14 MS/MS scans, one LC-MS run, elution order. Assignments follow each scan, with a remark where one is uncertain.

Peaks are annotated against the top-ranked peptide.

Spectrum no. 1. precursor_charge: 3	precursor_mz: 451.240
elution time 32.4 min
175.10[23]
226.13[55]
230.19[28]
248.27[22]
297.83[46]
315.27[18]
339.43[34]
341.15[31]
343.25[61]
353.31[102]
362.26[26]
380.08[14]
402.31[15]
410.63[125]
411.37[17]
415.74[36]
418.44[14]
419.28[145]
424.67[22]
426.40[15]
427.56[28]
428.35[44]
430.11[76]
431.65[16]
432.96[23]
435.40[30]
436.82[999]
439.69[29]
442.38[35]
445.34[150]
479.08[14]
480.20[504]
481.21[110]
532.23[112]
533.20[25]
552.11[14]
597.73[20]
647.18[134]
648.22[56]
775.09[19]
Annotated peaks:
175.10  y1
343.25  b1
353.31  b4++
410.63  b5++
436.82  y7++
445.34  prec-H2O+++
480.20  b2
481.21  b2 isotope
532.23  y4
533.20  y4 isotope
647.18  y5
648.22  y5 isotope
Call: [+229.1629]-IHPQN[+0.9840]GHYR
Probability: 95%
Source protein: Membrane protein YdfJ (PAPYR_6054, A0ABQ8UNB8)

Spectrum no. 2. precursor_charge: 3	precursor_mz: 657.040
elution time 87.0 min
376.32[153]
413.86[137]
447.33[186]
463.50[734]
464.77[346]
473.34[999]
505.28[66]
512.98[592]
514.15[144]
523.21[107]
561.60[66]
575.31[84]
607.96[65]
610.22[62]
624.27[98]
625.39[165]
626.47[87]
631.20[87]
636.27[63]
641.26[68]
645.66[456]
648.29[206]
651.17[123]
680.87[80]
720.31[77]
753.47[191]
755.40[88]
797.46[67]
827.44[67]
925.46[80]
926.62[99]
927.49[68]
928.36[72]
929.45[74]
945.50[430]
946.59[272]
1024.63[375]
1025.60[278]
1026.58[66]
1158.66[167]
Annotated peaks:
376.32  y1
413.86  b5++
463.50  b6++
473.34  y7++
505.28  y2
512.98  b7++
523.21  y8++
561.60  b8++
625.39  b10++
636.27  y10++
651.17  prec-H2O+++
720.31  y4
925.46  b6
945.50  y7
946.59  y7 isotope
1024.63  b7
1025.60  b7 isotope
Call: [+229.1629]-EIEPQVVPGATNEK[+229.1629]
Probability: 90%

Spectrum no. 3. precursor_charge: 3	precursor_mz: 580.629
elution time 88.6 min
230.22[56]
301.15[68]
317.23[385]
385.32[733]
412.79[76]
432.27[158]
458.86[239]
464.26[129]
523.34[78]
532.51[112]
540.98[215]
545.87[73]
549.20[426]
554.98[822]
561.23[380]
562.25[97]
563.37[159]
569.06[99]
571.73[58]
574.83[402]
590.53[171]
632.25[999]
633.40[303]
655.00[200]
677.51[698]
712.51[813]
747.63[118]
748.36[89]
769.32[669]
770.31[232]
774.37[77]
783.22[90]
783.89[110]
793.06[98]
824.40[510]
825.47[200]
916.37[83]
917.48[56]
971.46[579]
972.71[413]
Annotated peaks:
301.15  b1
317.23  y3
385.32  y7++
412.79  b5++
432.27  y4
458.86  y8++
464.26  b2
523.34  y9-H2O++
532.51  y9++
545.87  b7-H2O++
554.98  b7++
561.23  y5
562.25  y5 isotope
563.37  b3
574.83  prec-H2O+++
590.53  b8++
632.25  y6
633.40  y6 isotope
655.00  b9++
677.51  b4
712.51  b10++
748.36  b11++
769.32  y7
770.31  y7 isotope
774.37  b12-H2O++
783.22  b12++
824.40  b5
825.47  b5 isotope
916.37  y8
917.48  y8 isotope
971.46  b6
Call: [+229.1629]-AYVNFFHAEDAAR
Probability: 99%
Source protein: Polyadenylate-binding protein (PAPYR_3454, A0ABQ8UML7)

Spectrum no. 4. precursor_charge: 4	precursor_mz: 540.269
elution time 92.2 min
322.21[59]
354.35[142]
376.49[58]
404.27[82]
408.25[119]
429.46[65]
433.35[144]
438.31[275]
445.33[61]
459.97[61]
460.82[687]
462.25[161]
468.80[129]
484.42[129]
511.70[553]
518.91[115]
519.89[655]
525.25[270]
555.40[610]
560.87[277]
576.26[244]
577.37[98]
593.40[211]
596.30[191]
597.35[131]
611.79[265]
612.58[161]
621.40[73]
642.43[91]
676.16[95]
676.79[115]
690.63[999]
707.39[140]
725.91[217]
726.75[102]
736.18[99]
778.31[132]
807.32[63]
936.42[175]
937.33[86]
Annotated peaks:
429.46  y9-H2O++
438.31  y9++
445.33  y13-H2O+++
519.89  y10++
555.40  y11++
593.40  a3
611.79  y12++
621.40  b3
642.43  b9++
676.79  y13++
736.18  b4
807.32  b5
936.42  b6
937.33  b6 isotope
Call: [+229.1629]-FEDDAELAYGIAAGGHHR
Probability: 90%
Source protein: Pyruvate:ferredoxin oxidoreductase (PAPYR_12211, A0ABQ8U3W5)

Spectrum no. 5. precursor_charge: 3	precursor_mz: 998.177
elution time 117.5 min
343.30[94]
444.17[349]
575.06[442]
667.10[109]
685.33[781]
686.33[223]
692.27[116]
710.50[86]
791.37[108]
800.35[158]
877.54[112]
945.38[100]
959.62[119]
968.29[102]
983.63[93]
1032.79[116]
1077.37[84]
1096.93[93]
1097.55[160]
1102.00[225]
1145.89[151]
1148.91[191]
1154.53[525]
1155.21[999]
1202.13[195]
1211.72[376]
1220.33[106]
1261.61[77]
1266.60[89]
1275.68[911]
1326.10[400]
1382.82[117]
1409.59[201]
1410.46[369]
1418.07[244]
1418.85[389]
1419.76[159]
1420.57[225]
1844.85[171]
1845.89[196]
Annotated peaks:
343.30  b1
444.17  y4
575.06  b6++
667.10  b8++
685.33  y6
686.33  y6 isotope
692.27  b4
710.50  b9++
791.37  b5
800.35  y7
877.54  b12++
1032.79  b14++
1097.55  b15++
1102.00  y17++
1148.91  b6
1154.53  b16++
1326.10  y21++
1409.59  b21++
1844.85  y16
1845.89  y16 isotope
Call: [+229.1629]-LTFTVK[+229.1629]PSSSSC[+57.0215]YFEDLQPGDR
Probability: 99%
Source protein: Copii-coated vesicle protein (PAPYR_4655, A0ABQ8UJE8)

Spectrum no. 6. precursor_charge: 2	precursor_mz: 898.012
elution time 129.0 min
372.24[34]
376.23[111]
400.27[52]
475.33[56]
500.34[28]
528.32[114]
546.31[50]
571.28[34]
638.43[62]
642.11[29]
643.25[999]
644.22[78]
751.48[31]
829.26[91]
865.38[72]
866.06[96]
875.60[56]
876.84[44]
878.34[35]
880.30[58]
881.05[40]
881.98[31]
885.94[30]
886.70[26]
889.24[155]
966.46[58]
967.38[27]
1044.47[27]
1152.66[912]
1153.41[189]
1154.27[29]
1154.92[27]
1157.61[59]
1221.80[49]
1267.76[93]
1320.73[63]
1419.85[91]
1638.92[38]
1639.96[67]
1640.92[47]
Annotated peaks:
372.24  a2
376.23  y1
400.27  b2
475.33  y2
500.34  a3
528.32  b3
638.43  y3
643.25  b4
644.22  b4 isotope
751.48  y4
829.26  b5
865.38  y5
889.24  prec-H2O++
966.46  y6
967.38  y6 isotope
1044.47  b7
1152.66  y7
1157.61  b8
1267.76  y8
1320.73  b9
1419.85  b10
Call: [+229.1629]-GLQN[+0.9840]WTNLYVK[+229.1629]
Probability: 98%
Source protein: Polyadenylate-binding protein (PAPYR_3454, A0ABQ8UML7)

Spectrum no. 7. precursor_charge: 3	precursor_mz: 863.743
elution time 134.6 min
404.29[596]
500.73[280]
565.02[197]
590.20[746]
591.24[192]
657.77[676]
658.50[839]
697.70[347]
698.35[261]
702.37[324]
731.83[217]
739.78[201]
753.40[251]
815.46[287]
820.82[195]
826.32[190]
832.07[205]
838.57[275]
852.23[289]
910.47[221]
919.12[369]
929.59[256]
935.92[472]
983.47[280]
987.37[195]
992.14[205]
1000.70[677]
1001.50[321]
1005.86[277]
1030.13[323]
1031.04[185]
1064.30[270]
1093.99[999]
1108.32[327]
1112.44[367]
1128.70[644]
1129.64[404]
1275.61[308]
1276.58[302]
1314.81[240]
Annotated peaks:
404.29  y3
565.02  b8++
590.20  y4
591.24  y4 isotope
657.77  b9++
702.37  b4
739.78  b10++
753.40  y5
815.46  b5
919.12  b13++
929.59  b6
983.47  y7
1000.70  b14++ or b7
1093.99  b15++
1112.44  y8
1128.70  b8
1129.64  b8 isotope
1275.61  y9
1276.58  y9 isotope
1314.81  b9
Call: [+229.1629]-TLEELNAQWYQ[+0.9840]DDYWTQR
Probability: 95%
Source protein: Trehalase (PAPYR_6111, A0ABQ8UFV5)

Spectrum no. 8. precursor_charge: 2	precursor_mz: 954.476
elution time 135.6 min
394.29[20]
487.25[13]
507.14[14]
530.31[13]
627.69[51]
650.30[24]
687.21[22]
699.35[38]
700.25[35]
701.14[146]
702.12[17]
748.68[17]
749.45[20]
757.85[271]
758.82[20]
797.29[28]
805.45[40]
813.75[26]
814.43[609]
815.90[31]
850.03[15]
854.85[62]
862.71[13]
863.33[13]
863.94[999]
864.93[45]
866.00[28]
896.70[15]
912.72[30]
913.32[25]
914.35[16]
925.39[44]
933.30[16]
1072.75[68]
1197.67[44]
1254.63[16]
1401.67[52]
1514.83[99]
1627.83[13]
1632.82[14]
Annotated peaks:
394.29  y3
650.30  b3
797.29  b4
925.39  b5
1197.67  b8
1254.63  b9
1401.67  b10
1514.83  b11
1627.83  b12
Call: [+229.1629]-EQYM[+15.9949]QSGQGFILVY
Probability: 90%
Source protein: Ras-related protein Rap-1 (PAPYR_7758, A0ABQ8UHZ1)

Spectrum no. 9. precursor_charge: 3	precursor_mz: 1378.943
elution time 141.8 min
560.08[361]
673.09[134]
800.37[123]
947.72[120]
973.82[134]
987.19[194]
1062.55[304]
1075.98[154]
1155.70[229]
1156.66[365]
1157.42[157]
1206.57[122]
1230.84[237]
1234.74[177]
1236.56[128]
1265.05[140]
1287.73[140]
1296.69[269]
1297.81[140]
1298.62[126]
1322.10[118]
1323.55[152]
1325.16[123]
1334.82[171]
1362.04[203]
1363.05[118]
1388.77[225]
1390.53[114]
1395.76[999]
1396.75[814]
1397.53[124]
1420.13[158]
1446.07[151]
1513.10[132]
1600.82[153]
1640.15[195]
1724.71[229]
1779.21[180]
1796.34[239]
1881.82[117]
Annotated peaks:
560.08  y4
800.37  b5
947.72  b6
1155.70  y19++
1296.69  b9
1297.81  b9 isotope
1388.77  y12
1395.76  b10
1396.75  b10 isotope
1513.10  y26++
1724.71  y29++
Call: [+229.1629]-VGWNNFYGEVPC[+57.0215]ATC[+57.0215]PIFDEC[+57.0215]SNAEQADIC[+57.0215]PQR at M+1
Probability: 60%
Alternative assignments: [+229.1629]-VGWNNFYGEVPC[+57.0215]ATC[+57.0215]PIFDEC[+57.0215]SN[+0.9840]AEQADIC[+57.0215]PQR, probability 25%
The extra dalton could be deamidation or an isotope peak.
Source protein: DNA-directed RNA polymerase III subunit RPC6 (PAPYR_2943, A0ABQ8UQY9)

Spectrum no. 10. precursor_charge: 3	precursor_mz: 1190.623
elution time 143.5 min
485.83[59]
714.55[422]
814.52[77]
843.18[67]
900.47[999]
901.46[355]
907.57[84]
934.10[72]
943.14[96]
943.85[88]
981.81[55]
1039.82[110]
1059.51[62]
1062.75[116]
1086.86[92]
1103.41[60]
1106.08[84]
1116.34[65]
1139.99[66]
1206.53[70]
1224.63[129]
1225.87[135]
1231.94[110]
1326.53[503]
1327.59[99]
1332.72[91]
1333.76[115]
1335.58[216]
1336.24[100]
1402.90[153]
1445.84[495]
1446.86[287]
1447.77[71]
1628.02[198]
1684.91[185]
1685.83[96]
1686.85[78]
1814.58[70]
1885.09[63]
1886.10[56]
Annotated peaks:
814.52  y16++
843.18  y17++
900.47  y8
901.46  y8 isotope
907.57  b17++
934.10  b18-H2O++
943.14  b18++
1039.82  b21-H2O++
1059.51  b9
1062.75  y22++
1231.94  b11
1326.53  b27-H2O++ or y28++
1332.72  b12
1335.58  b27++
1402.90  y13
1445.84  b13
1446.86  b13 isotope
1628.02  y16
1684.91  y17
1685.83  y17 isotope
1885.09  b18
1886.10  b18 isotope
Call: [+229.1629]-YPPSAATAATATLPSALAGPGAGAC[+57.0215]TIPEDLSLAR at M+1
Probability: 90%
Source protein: Hect e3 ubiquitin (PAPYR_5611, A0ABQ8UHC6)

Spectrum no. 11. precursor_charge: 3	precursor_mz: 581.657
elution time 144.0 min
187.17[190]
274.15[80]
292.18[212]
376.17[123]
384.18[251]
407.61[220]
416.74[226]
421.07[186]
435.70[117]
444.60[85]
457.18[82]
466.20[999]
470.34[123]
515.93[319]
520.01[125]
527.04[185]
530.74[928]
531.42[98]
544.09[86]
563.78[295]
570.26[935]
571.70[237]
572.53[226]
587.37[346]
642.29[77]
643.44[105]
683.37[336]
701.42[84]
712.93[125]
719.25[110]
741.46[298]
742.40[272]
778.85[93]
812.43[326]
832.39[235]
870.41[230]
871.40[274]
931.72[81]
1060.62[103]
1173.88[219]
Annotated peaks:
187.17  y2
416.74  b6++
466.20  b7++
530.74  b8++
570.26  y6
587.37  b9++
683.37  y7
701.42  b5-H2O
712.93  b12-H2O++ or y14-H2O++
778.85  b13++
812.43  y8
832.39  b6
1060.62  b8
Call: [+229.1629]-AVSMTLVELPTANPA
Probability: 90%
Source protein: Uncharacterized protein (PAPYR_5575, A0ABQ8UHA3)

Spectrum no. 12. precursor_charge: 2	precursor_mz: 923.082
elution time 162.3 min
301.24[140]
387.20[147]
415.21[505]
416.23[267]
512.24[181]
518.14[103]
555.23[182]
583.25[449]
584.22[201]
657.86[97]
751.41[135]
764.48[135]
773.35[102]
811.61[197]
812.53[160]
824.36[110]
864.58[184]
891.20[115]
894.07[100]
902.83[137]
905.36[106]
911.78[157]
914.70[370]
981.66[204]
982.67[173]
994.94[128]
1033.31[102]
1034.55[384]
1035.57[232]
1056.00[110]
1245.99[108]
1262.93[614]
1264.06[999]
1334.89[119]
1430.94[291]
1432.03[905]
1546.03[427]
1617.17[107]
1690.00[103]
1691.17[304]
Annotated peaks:
301.24  b1
387.20  a2
415.21  b2
512.24  b3
555.23  a4
583.25  b4
584.22  b4 isotope
751.41  b6
773.35  y15++
811.61  y7
864.58  b7
981.66  y9
1034.55  b9
1035.57  b9 isotope
1262.93  y12
1430.94  y14
Call: [+229.1629]-ANPAPALGLPLSLLLR
Probability: 90%
Source protein: Oligoendopeptidase f (PAPYR_5209, A0ABQ8UMJ6)

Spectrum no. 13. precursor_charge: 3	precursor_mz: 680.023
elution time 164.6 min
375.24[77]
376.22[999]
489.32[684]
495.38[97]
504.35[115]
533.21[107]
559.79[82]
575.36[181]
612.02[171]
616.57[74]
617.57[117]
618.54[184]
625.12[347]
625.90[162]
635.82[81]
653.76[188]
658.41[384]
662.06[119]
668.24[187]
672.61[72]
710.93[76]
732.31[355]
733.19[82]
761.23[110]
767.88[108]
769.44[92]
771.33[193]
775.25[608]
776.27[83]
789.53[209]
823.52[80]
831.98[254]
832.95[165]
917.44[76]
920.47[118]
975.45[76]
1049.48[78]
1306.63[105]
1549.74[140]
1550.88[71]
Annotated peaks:
376.22  y1
489.32  y2
495.38  y6++
504.35  b5
559.79  y7++
575.36  b6
616.57  y8-H2O++
618.54  y3 or b11++
625.12  y8++
653.76  b12++
658.41  b7-H2O
710.93  b13++
732.31  y4 or y10++
767.88  y11++
775.25  b14++
789.53  b8
831.98  b15++
920.47  b9
1049.48  b10
1306.63  b12
1549.74  b14
1550.88  b14 isotope
Call: VEGAFATIMEWANEIK[+229.1629]
Probability: 99%
Source protein: Pyruvate, phosphate dikinase (PPDK, A0SNX6)

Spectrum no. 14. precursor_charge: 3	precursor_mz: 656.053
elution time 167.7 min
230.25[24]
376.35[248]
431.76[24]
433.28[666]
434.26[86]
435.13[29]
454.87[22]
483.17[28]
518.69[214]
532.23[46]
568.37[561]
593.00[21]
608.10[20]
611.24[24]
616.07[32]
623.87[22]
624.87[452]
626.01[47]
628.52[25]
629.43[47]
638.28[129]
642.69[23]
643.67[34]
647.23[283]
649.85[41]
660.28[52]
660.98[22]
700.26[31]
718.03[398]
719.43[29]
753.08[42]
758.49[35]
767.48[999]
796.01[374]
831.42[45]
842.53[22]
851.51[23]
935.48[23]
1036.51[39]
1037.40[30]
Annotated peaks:
376.35  y1
433.28  y2
434.26  y2 isotope
483.17  b7++
518.69  b8++
532.23  y3
568.37  b9++
624.87  b10++
647.23  y4
660.28  b11++
700.26  y5-H2O
718.03  b12++
758.49  b13-H2O++
767.48  b13++
796.01  b14++
831.42  y6
851.51  b5
1036.51  b8
1037.40  b8 isotope
Call: [+229.1629]-N[+0.9840]FVFLGGAVLADVGK[+229.1629]
Probability: 85%
Source protein: Actin-related protein 2 (PAPYR_10373, A0ABQ8U604)

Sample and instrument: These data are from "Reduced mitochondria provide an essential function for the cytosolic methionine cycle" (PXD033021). Species sampled: Paratrimastix pyriformis. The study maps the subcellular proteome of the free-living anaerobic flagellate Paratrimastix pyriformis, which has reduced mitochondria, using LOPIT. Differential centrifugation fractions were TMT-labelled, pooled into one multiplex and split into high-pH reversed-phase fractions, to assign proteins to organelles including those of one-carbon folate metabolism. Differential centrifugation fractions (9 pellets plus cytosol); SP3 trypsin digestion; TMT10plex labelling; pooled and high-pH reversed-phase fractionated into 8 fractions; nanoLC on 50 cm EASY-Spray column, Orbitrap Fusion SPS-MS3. Recorded for this sample: material: cells; tmt channels: differential centrifugation subcellular fractions (LOPIT). Proteins were subjected to digestion with trypsin. The instrument was Orbitrap Fusion, and the fragmentation method was CID. The fragment scans are low resolution (about ±0.5 m/z).